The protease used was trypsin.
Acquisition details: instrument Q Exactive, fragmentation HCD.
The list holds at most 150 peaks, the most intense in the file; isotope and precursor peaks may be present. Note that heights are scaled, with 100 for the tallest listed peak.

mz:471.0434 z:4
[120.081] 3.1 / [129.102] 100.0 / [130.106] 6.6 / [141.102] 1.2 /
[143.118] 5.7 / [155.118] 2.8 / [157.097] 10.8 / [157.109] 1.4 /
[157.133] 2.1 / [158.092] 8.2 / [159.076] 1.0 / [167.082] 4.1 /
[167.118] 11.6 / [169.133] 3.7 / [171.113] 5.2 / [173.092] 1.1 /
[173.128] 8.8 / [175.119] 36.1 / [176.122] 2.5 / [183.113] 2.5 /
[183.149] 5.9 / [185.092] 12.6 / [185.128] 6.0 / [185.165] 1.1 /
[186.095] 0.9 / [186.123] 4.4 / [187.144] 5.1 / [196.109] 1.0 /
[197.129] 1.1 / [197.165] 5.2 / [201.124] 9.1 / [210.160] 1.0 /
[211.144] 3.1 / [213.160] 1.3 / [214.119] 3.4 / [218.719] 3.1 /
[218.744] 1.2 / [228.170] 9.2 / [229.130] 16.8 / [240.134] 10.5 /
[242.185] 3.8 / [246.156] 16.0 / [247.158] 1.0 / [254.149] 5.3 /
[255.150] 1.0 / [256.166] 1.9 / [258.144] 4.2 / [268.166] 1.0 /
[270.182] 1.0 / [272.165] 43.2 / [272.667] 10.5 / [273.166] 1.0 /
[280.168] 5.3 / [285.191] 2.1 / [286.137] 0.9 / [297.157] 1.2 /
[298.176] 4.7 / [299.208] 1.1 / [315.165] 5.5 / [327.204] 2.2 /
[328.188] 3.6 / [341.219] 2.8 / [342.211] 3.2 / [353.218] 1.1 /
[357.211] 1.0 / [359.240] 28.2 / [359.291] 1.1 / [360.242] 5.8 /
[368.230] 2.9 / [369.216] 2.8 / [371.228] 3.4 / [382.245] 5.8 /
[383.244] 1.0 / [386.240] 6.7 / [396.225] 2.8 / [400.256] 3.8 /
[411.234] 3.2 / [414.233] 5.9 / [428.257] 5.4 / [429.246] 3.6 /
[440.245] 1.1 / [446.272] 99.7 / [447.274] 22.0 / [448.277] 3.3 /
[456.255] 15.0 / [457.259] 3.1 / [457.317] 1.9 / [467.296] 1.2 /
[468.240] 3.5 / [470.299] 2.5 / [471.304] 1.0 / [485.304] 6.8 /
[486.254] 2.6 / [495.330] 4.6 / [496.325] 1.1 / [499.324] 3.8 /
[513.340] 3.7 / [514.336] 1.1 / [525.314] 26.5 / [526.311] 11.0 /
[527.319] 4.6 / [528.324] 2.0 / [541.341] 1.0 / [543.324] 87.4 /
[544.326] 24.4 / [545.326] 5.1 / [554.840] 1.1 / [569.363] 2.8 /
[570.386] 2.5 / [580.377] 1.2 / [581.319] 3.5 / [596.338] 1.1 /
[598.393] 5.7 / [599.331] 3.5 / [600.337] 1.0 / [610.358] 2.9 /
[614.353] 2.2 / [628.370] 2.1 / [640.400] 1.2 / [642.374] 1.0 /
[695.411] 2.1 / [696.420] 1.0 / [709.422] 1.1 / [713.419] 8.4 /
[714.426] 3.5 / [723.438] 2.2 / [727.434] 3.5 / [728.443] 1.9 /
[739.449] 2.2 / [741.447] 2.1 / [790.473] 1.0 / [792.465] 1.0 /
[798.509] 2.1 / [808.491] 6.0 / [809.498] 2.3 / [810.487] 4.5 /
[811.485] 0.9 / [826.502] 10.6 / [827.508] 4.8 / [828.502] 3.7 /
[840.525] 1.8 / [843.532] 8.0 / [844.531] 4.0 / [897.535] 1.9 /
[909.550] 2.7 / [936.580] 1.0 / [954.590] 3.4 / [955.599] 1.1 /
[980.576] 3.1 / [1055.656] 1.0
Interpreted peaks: 175.119: y1 +R, 246.156: y2 +A, 359.240: y3 +I, 446.272: y4 +S, 543.324: y5 +P, 272.165: y5++, 1055.656: y10, 228.170: b2 +VK, 285.191: b3 +G, 386.240: b4 +T, 485.304: b5 +V, 598.393: b6 +L, 713.419: b7 +D, 357.211: b7++, 826.502: b8 +L, 954.590: b9 +K, 157.109: y1-H2O, 158.092: y1-NH3, 229.130: y2-NH3, 342.211: y3-NH3, 428.257: y4-H2O, 429.246: y4-NH3, 525.314: y5-H2O, 739.449: y7-H2O, 810.487: y8-H2O, 909.550: y9-H2O, 790.473: y15-NH3++, 210.160: b2-H2O, 211.144: b2-NH3, 268.166: b3-NH3, 368.230: b4-H2O, 369.216: b4-NH3, 467.296: b5-H2O, 580.377: b6-H2O, 695.411: b7-H2O, 808.491: b8-H2O, 936.580: b9-H2O, 798.509: a8, 143.118: internal-VA-CO, 157.097: internal-PS-CO, 157.133: internal-IA-CO, 159.076: internal-GT, 167.082: internal-PS-H2O, 171.113: internal-VA, 173.092: internal-AT, 173.128: internal-TV-CO, 183.113: internal-TV-H2O, 185.092: internal-PS, 185.128: internal-IA, 185.165: internal-VL-CO, 186.123: internal-KG, 201.124: internal-TV, 213.160: internal-VL, 240.134: internal-GTV-H2O, 242.185: internal-LK, 258.144: internal-GTV, 280.168: internal-LPS-H2O, 298.176: internal-LPS, 299.208: internal-KVA, 328.188: internal-VLD, 371.228: internal-GTVL, 400.256: internal-KVAT, 470.299: internal-LDLK, 176.122: y1 isotope, 186.095: internal-PS isotope, 247.158: y2 isotope, 272.667: y5++ isotope, 273.166: y5++ 2nd isotope, 360.242: y3 isotope, 447.274: y4 isotope, 448.277: y4 2nd isotope, 471.304: internal-LDLK isotope, 544.326: y5 isotope, 545.326: y5 2nd isotope, 696.420: b7-H2O isotope, 714.426: b7 isotope, 809.498: b8-H2O isotope, 811.485: y8-H2O isotope, 827.508: b8 isotope, 955.599: b9 isotope
Candidate sequences: {"VKGTVLDLKVATLPSIAR": "good", "KVGTVLDLKVATLPSIAR": "speculative"}
The order of two neighbouring residues is in doubt.
Modifications: none | Chemical formula: C85H153N23O24 | Explained intensity: 68% | Bonds covered: 13 of 17 | Observed mass: 1880.144 Da | Order not shown by the fragments: V1-K2, V10-L13